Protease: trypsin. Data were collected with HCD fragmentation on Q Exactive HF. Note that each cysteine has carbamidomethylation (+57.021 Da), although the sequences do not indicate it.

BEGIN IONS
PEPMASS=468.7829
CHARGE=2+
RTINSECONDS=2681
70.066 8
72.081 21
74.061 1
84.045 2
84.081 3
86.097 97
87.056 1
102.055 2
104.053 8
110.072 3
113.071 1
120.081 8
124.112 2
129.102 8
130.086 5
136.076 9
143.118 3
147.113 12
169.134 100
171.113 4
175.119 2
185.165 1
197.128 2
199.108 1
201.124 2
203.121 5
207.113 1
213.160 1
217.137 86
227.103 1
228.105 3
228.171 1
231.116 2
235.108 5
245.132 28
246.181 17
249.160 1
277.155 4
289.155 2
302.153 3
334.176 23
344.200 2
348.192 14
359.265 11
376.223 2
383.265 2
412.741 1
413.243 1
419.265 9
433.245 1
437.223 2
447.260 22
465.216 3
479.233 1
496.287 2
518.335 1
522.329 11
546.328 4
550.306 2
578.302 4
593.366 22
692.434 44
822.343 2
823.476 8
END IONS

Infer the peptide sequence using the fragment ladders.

The precursor has m/z 468.7829 and charge 2+, which gives a neutral mass of 935.551 Da.

Starting from water plus a proton (19.018), the y series reads from the C-terminus:
y1 147.113: +128.095 = K
y2 246.181: +99.068 = V
y3 359.265: +113.084 = L/I
y4 522.329: +163.064 = Y
y5 593.366: +71.037 = A
y6 692.434: +99.068 = V
y7 823.476: +131.042 = M
End of the y ladder to MH+: 113.08 = L/I

In the b series, reading runs from the N-terminus and begins at a proton (1.007):
b2 245.132: +244.125 = perhaps F + P, or L/I + M (order unknown)
b3 344.200: +99.068 = V
b5 578.302: +234.102 = perhaps A + Y, or F + S, or H + P (order unknown)
Last b -> MH+ - H2O (whole peptide): 340.25 = a gap (residues unknown)

The match is LMVAYLVK (calculated mass 935.551 Da). Note that the steps do not separate L from I.

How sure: confident, 99%
Labelled peaks: imm V 72.081, imm K-NH3 84.081, imm L/I 86.097, imm M 104.053, y1-H2O 129.102, y1-NH3 130.086, imm Y 136.076, int. VA-CO 143.118, y1 147.113, int. VA 171.113, int. LV-CO 185.165, int. MV-CO 203.121, int. AY-CO 207.113, int. LV 213.160, a2 217.137, y2-H2O 228.171, int. MV 231.116, int. AY 235.108, b2 245.132, y2 246.181, int. YL-CO 249.160, int. YL 277.155, int. MVA 302.153, int. VAY 334.176, b3 344.200, int. AYL 348.192, y3 359.265, int. YLV 376.223, int. VAYL 447.260, int. MVAY 465.216, y4 522.329, a5 550.306, b5 578.302, y5 593.366, y6 692.434, y7 823.476